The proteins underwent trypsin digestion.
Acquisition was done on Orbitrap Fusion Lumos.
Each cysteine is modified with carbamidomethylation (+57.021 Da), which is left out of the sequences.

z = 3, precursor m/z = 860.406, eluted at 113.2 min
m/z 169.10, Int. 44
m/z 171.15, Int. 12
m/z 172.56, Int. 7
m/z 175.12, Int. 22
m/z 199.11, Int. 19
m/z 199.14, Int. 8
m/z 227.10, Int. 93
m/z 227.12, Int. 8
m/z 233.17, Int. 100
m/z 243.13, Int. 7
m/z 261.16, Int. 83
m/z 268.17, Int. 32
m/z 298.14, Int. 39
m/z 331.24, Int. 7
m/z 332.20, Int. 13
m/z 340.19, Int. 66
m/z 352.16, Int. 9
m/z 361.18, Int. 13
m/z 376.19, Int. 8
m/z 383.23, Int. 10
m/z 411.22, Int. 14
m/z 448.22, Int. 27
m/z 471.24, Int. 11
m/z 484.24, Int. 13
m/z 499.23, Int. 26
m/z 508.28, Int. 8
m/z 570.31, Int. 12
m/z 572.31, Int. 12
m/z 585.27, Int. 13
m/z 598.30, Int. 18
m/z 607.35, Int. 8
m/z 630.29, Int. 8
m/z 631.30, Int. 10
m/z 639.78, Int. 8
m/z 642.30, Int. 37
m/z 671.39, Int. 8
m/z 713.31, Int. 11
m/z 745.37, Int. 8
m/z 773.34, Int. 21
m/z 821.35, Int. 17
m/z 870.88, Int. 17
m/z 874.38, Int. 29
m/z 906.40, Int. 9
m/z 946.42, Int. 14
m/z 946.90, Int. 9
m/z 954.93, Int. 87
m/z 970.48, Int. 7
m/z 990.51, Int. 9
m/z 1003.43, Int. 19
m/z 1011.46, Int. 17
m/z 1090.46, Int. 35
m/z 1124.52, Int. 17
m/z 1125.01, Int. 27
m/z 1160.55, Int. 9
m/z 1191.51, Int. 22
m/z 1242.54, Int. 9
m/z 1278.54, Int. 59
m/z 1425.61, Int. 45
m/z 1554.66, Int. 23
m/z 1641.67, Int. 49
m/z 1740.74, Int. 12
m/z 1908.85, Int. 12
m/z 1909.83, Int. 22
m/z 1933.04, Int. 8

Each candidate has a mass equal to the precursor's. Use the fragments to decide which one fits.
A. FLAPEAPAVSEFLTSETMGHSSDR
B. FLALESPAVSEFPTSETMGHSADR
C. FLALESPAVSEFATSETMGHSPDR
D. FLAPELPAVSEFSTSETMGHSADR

D, i.e. FLAPELPAVSEFSTSETMGHSADR.

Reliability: 99%
Annotation: 175.12: y(1) | 361.18: y(3) | 448.22: y(4) | 585.27: y(5) | 642.30: y(6) | 773.34: y(7) | 874.38: y(8) | 1003.43: y(9) | 1090.46: y(10) | 1191.51: y(11) | 1278.54: y(12) | 639.78: y(12)^2+ | 1425.61: y(13) | 713.31: y(13)^2+ | 1554.66: y(14) | 1641.67: y(15) | 821.35: y(15)^2+ | 1740.74: y(16) | 870.88: y(16)^2+ | 906.40: y(17)^2+ | 1908.85: y(18) | 954.93: y(18)^2+ | 1011.46: y(19)^2+ | 1124.52: y(21)^2+ | 261.16: b(2) | 332.20: b(3) | 946.42: y(18)-17^2+ | 233.17: a(2) | 169.10: int(AP) | 199.11: int(PE-28) | 227.10: int(PE) | 243.13: int(EL) | 268.17: int(PAV) | 298.14: int(APE) | 340.19: int(PEL) | 411.22: int(LAPE) | 484.24: int(PAVSE) | 508.28: int(PELPA) | 607.35: int(PELPAV) | 1125.01: y(21)^2+ M+1